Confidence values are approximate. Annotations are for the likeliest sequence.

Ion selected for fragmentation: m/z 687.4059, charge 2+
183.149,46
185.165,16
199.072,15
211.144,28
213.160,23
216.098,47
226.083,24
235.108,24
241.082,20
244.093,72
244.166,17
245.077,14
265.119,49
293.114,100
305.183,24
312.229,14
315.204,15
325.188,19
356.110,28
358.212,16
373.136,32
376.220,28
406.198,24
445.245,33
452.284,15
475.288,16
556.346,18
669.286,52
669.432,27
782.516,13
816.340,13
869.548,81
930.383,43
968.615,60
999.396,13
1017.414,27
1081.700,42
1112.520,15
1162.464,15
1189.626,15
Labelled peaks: 244.166 y2 +PK | 315.204 y3 +A | 556.346 y5 +LQ | 669.432 y6 +L | 782.516 y7 +L | 869.548 y8 +S | 968.615 y9 +V | 1081.700 y10 +I | 293.114 b2 +YE | 406.198 b3 +I | 265.119 a2
Peptide call: YEIVSLLLQAPK
ID confidence: 0.99
Not ruled out: none in contention
Calculated monoisotopic mass: 1372.7966 Da
Error: +0.5 ppm
Matched intensity: 38%
Source protein: AP-3 complex subunit beta (APL6, P46682)
Residues: 623-634
Taxon: Saccharomyces cerevisiae
Measured neutral mass: 1372.797 Da

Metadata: Taxonomy: Saccharomyces cerevisiae. Recorded for this sample: material: affinity pull-down eluate. Digestion protease: trypsin. MS/MS acquired on Orbitrap Fusion Lumos. Peaks come from MaxQuant's processed lists, in which most multiply charged fragments are given as 1+.